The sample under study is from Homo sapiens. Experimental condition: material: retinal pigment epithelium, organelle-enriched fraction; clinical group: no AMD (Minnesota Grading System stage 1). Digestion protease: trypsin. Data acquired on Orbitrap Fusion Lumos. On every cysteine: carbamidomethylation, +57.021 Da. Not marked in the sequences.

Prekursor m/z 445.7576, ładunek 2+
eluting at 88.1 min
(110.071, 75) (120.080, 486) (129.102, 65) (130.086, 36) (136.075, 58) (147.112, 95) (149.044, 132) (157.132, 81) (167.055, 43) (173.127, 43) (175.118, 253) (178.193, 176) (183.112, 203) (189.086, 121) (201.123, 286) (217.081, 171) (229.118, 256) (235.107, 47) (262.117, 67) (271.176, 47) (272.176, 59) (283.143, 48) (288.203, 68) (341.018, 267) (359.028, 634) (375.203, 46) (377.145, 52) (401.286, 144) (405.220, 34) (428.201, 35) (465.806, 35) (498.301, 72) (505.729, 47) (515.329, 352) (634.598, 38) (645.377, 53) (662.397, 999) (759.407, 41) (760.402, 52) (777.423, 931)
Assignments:
  175.12 y1
  288.20 y2
  401.29 y3
  515.33 y4
  662.40 y5
  777.42 y6
  229.12 b2
  271.18 y2-17
  498.30 y4-17
  759.41 y6-18
  760.40 y6-17
  201.12 a2
  262.12 int. FN
  375.20 int. FNL
  377.15 int. DFN
  120.08 imm(F)
Top candidate: LDFNLIR
Posterior probability: 0.99
Elemental formula: C41H67N11O11
Explained intensity: 62%
Bonds covered: 6 of 6
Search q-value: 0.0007
Source protein: Bifunctional purine biosynthesis protein ATIC (ATIC, P31939)
Taxon: Homo sapiens
Order not fixed by the main ion series: none